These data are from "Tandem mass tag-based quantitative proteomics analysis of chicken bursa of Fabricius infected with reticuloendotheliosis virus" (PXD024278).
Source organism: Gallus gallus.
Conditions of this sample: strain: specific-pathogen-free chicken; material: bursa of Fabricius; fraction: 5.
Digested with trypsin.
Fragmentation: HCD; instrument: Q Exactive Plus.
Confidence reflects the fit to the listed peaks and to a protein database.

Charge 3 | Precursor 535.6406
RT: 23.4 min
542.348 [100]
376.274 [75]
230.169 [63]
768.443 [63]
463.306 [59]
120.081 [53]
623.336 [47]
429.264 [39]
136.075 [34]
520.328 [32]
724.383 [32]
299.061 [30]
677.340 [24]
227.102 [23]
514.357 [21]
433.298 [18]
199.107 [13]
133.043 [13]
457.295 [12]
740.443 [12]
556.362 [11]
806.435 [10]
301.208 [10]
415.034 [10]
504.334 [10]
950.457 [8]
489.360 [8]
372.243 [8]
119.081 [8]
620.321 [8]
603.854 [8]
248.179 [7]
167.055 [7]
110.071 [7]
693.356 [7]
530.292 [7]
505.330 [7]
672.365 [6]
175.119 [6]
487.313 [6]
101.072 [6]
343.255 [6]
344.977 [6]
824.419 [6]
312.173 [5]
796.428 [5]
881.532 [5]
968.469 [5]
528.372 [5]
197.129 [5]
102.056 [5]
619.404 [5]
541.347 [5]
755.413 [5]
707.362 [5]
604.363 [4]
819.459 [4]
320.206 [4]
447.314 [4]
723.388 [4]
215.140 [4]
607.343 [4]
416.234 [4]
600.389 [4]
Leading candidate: (tmt)-AAGLPELTC(cam)SK(tmt)
Reliability: 99%
Chemical formula: C64[13C]8H123N15[15N]2O21S | Precursor mass error: -0.6 ppm | Cleavages seen: 9 of 10 | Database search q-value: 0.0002 | Residues whose order the peaks leave open: P5-E6
Identified fragments: b4+ = 542.348, y1+ = 376.274, whole tag = 230.169, b6+ = 768.443, y2+ = 463.306, y3+ = 623.336, b3+ = 429.264, y4+ = 724.383, int(PE) = 227.102, a4+ = 514.357, int(PE-CO) = 199.107, Imm-C(cam) = 133.043, a6+ = 740.443, b1+ = 301.208, b2+ = 372.243, y3++ = 312.173, b7+ = 881.532, int(LT-H2O) = 197.129, Imm-E = 102.056, y4-NH3+ = 707.362, y5-H2O+ = 819.459, int(LT) = 215.140